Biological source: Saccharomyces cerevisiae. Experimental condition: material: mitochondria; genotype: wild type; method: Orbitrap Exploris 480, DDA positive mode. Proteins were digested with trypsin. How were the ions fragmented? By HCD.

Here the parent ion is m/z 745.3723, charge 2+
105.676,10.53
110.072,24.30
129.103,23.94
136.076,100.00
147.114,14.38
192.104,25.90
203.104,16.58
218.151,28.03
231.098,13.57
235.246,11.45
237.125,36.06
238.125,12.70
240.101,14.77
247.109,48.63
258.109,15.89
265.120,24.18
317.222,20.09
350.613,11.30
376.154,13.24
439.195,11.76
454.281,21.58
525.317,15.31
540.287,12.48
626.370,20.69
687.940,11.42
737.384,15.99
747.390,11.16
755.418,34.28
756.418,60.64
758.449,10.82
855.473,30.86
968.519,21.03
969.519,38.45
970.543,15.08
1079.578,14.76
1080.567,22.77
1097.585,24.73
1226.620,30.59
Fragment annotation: 147.114 -> y1; 218.151 -> y2; 317.222 -> y3; 454.281 -> y4; 525.317 -> y5; 626.370 -> y6; 755.418 -> y7; 968.519 -> y9; 265.120 -> b2; 129.103 -> y1-H2O; 540.287 -> y10-NH3++; 247.109 -> b2-H2O; 376.154 -> b3-H2O; 237.125 -> a2; 203.104 -> int. TE-CO; 231.098 -> int. TE; 240.101 -> int. EQ-H2O; 258.109 -> int. EQ; 439.195 -> int. ETAH; 110.072 -> imm H; 136.076 -> imm Y
Possible sequences:
1. YTEQNVETAHVAK | high, 99%
Elemental formula: C64H100N18O23
Calculated mass: 1488.7209 Da
Intensity explained: 60%
Bonds covered: 9 of 12
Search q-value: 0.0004
From protein: ATP synthase subunit H, mitochondrial (ATP14, Q12349)
Protein positions: 85-97
Taxon: Saccharomyces cerevisiae
Neutral mass: 1488.730 Da
Termini: one end was not made by the enzyme